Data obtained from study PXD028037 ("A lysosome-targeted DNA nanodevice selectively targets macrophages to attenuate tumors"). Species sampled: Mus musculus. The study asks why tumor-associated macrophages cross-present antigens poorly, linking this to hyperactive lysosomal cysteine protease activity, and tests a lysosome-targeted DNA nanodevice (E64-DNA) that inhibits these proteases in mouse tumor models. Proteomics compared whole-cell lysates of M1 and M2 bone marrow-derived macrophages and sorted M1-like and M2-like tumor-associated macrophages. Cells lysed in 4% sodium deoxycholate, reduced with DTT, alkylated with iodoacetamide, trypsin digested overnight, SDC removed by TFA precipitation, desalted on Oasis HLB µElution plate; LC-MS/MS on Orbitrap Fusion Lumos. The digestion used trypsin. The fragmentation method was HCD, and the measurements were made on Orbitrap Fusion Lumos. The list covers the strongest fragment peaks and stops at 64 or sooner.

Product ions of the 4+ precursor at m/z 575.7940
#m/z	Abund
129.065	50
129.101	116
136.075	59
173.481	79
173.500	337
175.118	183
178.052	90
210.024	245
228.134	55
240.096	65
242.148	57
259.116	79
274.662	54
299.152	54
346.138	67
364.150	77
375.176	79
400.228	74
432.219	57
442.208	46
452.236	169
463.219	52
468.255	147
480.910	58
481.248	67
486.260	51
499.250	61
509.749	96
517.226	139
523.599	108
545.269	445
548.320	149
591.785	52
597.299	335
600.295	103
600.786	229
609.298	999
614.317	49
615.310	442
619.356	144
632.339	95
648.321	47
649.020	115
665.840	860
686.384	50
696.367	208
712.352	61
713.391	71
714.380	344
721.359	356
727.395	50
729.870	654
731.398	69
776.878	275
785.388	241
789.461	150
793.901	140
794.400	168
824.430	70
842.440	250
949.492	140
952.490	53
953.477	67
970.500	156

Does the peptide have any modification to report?
None.

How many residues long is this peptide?
Its length is 19 residues.

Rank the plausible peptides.
- ESRLEVQQLQADRDSLQER (0.99)

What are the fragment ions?
175.118: y1+; 432.219: y3+; 632.339: y5+; 452.236: y7++; 509.749: y8++; 545.269: y9++; 609.298: y10++; 665.840: y11++; 729.870: y12++; 793.901: y13++; 615.310: b5+; 714.380: b6+; 842.440: b7+; 970.500: b8+; 600.295: y10-H2O++; 600.786: y10-NH3++; 721.359: y12-NH3++; 785.388: y13-NH3++; 468.255: b4-H2O+; 597.299: b5-H2O+; 299.152: b5-H2O++; 696.367: b6-H2O+; 824.430: b7-H2O+; 952.490: b8-H2O+; 953.477: b8-NH3+; 686.384: a6+; 228.134: VQ internal; 242.148: QL internal; 794.400: y13++ M+1
Further peaks fit a co-eluting peptide: HHNQPYC[Carbamidomethyl]GIAPYIR/3 at m/z 575.95, with 517.226: b4+; 548.320: y4+; 619.356: y5+; 789.461: y7+; 949.492: y8+